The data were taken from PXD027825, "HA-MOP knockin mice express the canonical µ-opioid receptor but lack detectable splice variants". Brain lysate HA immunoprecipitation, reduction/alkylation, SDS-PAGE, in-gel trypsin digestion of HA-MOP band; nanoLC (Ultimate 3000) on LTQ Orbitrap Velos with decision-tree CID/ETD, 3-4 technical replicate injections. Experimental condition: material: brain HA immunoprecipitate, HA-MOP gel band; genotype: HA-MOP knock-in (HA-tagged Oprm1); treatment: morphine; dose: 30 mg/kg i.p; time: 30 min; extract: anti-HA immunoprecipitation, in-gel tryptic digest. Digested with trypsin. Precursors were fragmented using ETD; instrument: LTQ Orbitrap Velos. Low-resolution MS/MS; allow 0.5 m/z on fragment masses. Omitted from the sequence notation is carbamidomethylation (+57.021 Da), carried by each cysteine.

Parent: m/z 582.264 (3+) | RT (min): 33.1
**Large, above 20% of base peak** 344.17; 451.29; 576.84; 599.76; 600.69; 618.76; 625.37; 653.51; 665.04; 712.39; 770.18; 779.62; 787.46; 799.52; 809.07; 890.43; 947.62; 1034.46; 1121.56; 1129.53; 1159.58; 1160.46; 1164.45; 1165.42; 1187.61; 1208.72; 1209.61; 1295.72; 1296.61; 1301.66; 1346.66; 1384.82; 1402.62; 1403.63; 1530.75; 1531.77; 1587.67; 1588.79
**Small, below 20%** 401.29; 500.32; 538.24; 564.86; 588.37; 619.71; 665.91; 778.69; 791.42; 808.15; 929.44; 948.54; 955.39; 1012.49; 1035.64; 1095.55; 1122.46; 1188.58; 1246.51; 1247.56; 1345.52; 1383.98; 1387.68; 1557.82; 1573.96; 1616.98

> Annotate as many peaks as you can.
344.17 z(3)
401.29 z(4)
500.32 z(5)
791.42 z(8)
890.43 z(9)
947.62 z(10)
1034.46 z(11)
1121.56 z(12)
1208.72 z(13)
1295.72 z(14)
451.29 c(5)
538.24 c(6)
625.37 c(7)
712.39 c(8)
799.52 c(9)
955.39 c(11)
1012.49 c(12)
1159.58 c(13)
1246.51 c(14)
1345.52 c(15)
1402.62 c(16)
1530.75 c(17)
1587.67 c(18)

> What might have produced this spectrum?
ATSSSSSSSGVGM[Oxidation]SVGQGR (99%)

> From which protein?
Lamin-B2 (Lmnb2, P21619), residues 395 to 413.